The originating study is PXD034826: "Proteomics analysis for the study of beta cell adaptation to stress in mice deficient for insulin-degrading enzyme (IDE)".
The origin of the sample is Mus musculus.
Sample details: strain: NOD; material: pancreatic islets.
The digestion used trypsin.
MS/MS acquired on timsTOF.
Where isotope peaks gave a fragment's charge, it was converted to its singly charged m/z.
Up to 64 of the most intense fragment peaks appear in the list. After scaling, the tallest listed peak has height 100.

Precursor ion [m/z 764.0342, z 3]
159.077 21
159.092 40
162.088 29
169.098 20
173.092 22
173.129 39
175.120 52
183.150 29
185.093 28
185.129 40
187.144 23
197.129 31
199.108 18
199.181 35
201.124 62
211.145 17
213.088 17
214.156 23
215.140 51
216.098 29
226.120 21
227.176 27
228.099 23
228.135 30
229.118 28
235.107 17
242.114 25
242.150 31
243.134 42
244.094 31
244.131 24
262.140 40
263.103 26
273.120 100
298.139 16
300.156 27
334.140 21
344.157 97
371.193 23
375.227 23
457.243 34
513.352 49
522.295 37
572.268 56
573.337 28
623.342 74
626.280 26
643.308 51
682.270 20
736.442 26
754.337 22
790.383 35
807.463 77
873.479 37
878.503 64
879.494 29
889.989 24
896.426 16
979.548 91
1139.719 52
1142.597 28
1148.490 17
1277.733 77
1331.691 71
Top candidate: (cam)-SQALDAFDGADYTAAITFLDK (70%)
Precursor neutral mass: 2289.081 Da
Annotation: 244.094 [int. DGA] | 244.131 [y2-H2O] | 262.140 [y2] | 273.120 [b2] | 300.156 [int. ALD] | 334.140 [int. DAF] | 344.157 [b3] | 371.193 [int. ALDA] | 375.227 [y3] | 457.243 [b4] | 522.295 [y4] | 572.268 [b5] | 623.342 [y5] | 626.280 [b6-NH3] | 643.308 [b6] | 790.383 [b7] | 807.463 [y7] | 878.503 [y8] | 979.548 [y9] | 1148.490 [b11]